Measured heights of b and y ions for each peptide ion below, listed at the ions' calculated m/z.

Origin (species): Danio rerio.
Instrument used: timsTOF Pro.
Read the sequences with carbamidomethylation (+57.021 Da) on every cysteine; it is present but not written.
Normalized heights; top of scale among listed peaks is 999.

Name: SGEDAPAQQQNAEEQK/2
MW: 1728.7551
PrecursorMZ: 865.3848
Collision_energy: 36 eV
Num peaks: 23
274.103 114 b3
275.171 239 y2
389.130 270 b4
404.214 250 y3
460.167 739 b5
533.257 999 y4
557.220 375 b6
604.294 500 y5
628.257 520 b7
718.337 385 y6
756.316 552 b8
846.395 489 y7
884.374 406 b9
974.454 531 y8
1012.433 229 b10
1102.512 114 y9
1126.476 239 b11
1173.549 291 y10
1197.513 416 b12
1270.602 666 y11
1326.556 94 b13
1341.639 343 y12
1583.657 104 b15

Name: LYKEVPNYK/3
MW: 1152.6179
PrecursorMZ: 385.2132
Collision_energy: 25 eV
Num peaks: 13
261.140 206 y4++
277.155 54 b2
310.176 630 y2
424.219 975 y3
439.243 333 y7++
504.263 121 b8++
520.774 272 y8++
521.272 999 y4
534.292 654 b4
620.340 145 y5
633.361 206 b5
749.383 230 y6
877.478 176 y7

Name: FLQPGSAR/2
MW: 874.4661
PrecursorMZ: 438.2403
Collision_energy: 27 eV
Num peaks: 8
261.160 47 b2
333.188 46 y3
389.218 38 b3
390.210 67 y4
487.262 999 y5
615.321 218 y6
630.325 51 b6
728.405 35 y7

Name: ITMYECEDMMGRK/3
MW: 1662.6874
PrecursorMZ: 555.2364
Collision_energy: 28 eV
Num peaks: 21
303.214 41 y2
311.662 160 y5++
360.235 274 y3
369.175 210 y6++
433.697 196 y7++
491.276 493 y4
509.243 41 b4
513.712 999 y8++
578.233 269 y9++
622.316 242 y5
638.285 146 b5
659.765 319 y10++
725.285 324 y11++
737.343 205 y6
759.298 201 b12++
775.809 616 y12++
798.316 110 b6
866.386 351 y7
1026.417 534 y8
1155.459 192 y9
1318.522 137 y10

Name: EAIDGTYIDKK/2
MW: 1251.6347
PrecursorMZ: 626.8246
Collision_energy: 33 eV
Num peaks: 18
201.087 261 b2
275.208 622 y2
314.171 501 b3
390.235 999 y3
429.198 271 b4
486.219 65 b5
503.319 650 y4
587.267 125 b6
666.382 675 y5
750.330 162 b7
767.430 159 y6
824.451 62 y7
863.415 96 b8
939.478 641 y8
978.441 100 b9
1052.562 90 y9
1106.536 75 b10
1123.599 28 y10

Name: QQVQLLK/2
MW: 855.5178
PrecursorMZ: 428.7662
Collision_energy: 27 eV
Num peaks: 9
257.124 270 b2
260.197 472 y2
356.193 783 b3
373.281 810 y3
484.251 540 b4
501.340 999 y4
597.336 419 b5
600.408 945 y5
728.466 310 y6

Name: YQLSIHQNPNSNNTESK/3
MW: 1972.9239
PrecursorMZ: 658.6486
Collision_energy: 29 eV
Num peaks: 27
234.145 158 y2
292.129 652 b2
363.187 235 y3
405.213 301 b3
435.727 240 b7++
464.235 163 y4
492.245 240 b4
492.749 382 b8++
495.728 489 y9++
578.278 245 y5
598.296 235 b10++
616.779 209 y11++
685.308 392 y12++
692.321 204 y6
741.850 199 y13++
742.388 173 b6
779.353 184 y7
785.366 433 y14++
806.379 235 b14++
841.908 999 y15++
870.447 107 b7
870.900 158 b15++
893.396 117 y8
905.938 46 y16++
984.490 214 b8
990.449 285 y9
1232.550 148 y11

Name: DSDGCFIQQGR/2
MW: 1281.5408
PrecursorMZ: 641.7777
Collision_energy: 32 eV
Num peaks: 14
232.140 224 y2
318.093 276 b3
360.199 882 y3
375.115 193 b4
488.258 985 y4
535.145 424 b5
601.342 789 y5
682.214 341 b6
748.410 999 y6
795.298 134 b7
908.441 162 y7
923.356 62 b8
965.462 255 y8
1080.489 241 y9

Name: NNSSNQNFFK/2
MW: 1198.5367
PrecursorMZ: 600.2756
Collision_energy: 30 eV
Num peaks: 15
229.093 406 b2
294.181 340 y2
316.125 99 b3
403.157 329 b4
441.250 538 y3
517.200 252 b5
555.293 834 y4
645.259 395 b6
683.351 483 y5
759.302 340 b7
797.394 999 y6
884.426 582 y7
906.370 198 b8
971.458 911 y8
1085.501 99 y9

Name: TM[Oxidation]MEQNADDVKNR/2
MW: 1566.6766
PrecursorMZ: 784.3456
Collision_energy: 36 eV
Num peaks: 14
289.162 712 y2
380.131 487 b3
417.257 999 y3
509.173 937 b4
516.325 150 y4
631.352 562 y5
637.232 262 b5
746.379 137 y6
817.416 150 y7
822.312 774 b7
931.459 325 y8
1052.366 250 b9
1059.518 150 y9
1188.560 137 y10

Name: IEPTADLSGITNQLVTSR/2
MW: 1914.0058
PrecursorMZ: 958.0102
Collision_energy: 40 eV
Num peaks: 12
363.199 981 y3
462.267 836 y4
575.351 654 y5
627.298 999 b6
703.410 236 y6
740.383 854 b7
817.453 836 y7
827.415 690 b8
884.436 218 b9
918.500 418 y8
1088.606 182 y10
1175.638 672 y11